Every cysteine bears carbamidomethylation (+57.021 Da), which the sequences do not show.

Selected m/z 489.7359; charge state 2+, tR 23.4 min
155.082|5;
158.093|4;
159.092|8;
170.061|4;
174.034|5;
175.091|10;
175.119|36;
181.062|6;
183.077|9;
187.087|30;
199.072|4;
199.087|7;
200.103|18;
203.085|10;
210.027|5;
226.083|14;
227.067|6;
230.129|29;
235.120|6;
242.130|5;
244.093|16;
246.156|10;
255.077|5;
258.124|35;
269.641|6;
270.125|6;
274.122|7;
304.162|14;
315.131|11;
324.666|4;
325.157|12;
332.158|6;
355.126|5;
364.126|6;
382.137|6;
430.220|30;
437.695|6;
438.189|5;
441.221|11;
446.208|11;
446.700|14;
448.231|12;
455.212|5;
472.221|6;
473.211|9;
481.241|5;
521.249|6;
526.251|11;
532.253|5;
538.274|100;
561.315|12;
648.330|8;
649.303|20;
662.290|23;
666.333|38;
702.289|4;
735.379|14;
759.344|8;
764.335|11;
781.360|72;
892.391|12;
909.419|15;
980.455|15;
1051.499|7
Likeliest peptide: ENSSLW(+15.99)AR
Reliability: 90%
Share of listed intensity explained: 19%
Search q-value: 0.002
From protein: Photosystem II protein D1 (psbA, P07753)
Position in protein: 9-16
Taxon: Chlamydomonas reinhardtii
Precursor neutral mass: 977.457 Da
Order taken from the database: E1-N2
Peak identities: 158.093 [y1-NH3], 159.092 [imm W], 175.119 [y1], 226.083 [b2-H2O], 227.067 [b2-NH3], 244.093 [b2], 246.156 [y2], 430.220 [y3-H2O], 448.231 [y3], 561.315 [y4], 735.379 [y6]

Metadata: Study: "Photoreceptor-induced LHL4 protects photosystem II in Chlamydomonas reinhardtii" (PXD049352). The material is from Chlamydomonas reinhardtii. Enzyme: trypsin. MS used: Orbitrap Exploris 480.